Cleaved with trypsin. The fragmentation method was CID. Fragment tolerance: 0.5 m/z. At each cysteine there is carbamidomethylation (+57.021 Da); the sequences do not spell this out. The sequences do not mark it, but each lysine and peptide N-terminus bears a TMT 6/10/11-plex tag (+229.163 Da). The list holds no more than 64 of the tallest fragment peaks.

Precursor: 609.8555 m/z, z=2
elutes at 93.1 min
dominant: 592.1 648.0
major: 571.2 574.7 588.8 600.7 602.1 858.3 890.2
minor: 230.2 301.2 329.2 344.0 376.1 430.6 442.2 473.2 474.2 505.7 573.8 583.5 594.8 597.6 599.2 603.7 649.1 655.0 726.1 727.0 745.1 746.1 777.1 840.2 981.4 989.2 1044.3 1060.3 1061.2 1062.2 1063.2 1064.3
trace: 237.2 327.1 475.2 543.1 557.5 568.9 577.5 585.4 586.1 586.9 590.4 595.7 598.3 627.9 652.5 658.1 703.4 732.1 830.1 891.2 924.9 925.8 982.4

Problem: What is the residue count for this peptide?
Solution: Number of residues: 8.

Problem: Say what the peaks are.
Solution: 648.0 = y5; 777.1 = y6 +E; 890.2 = y7 +L; 329.2 = b1 +V; 442.2 = b2 +L; 571.2 = b3 +E; 658.1 = b4 +S; 745.1 = b5 +S; 858.3 = b6 +L; 1044.3 = b7 +W; 344.0 = y2-NH3; 840.2 = b6-H2O; 600.7 = p-H2O^2+; 649.1 = y5 iso1; 746.1 = b5 iso1; 891.2 = y7 iso1

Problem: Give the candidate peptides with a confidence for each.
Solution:
- VLESSLWR (prob. 0.99)

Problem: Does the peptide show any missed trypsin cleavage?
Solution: The peptide contains none.

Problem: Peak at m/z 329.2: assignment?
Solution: m/z: 329.2 | Ion: b1 | Description: the first residue (V), charge 1+